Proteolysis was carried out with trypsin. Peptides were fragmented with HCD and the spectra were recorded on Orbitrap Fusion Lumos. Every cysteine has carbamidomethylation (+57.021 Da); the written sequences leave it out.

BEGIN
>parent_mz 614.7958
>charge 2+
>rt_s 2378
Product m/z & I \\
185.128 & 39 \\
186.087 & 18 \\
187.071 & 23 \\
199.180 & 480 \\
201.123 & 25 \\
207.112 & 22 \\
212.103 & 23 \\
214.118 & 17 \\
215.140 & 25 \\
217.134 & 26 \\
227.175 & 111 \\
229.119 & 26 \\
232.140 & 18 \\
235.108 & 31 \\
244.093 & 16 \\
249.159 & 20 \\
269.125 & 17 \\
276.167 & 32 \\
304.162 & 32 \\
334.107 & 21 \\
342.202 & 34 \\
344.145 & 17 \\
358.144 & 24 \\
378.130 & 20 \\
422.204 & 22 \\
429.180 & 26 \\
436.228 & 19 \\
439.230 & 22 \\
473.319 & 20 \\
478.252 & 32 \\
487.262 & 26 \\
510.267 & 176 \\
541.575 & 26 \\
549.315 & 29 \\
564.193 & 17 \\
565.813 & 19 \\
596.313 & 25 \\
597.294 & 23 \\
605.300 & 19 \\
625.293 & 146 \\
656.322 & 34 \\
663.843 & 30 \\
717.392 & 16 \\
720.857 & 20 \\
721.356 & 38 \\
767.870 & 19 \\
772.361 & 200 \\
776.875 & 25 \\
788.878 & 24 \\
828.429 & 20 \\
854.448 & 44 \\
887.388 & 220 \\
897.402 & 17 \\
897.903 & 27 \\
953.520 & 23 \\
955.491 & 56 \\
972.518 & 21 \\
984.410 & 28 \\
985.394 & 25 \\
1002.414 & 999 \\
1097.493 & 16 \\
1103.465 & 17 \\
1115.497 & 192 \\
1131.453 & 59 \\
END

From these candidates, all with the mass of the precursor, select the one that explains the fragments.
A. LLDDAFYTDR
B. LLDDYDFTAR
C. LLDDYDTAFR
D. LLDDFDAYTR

Best fit: D
b and y ions that find a matching peak: 6 for A, 6 for B, 6 for C and 10 for D.

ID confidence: almost certain, 99%
Fragment annotation: 276.17 [y2+], 439.23 [y3+], 510.27 [y4+], 625.29 [y5+], 772.36 [y6+], 887.39 [y7+], 1002.41 [y8+], 1115.50 [y9+], 227.18 [b2+], 342.20 [b3+], 422.20 [y3-NH3+], 984.41 [y8-H2O+], 985.39 [y8-NH3+], 1097.49 [y9-H2O+], 199.18 [a2+], 187.07 [internal-DA], 201.12 [internal-LD-CO], 207.11 [internal-AY-CO], 229.12 [internal-LD], 235.11 [internal-AY], 344.15 [internal-LDD], 378.13 [internal-DDF]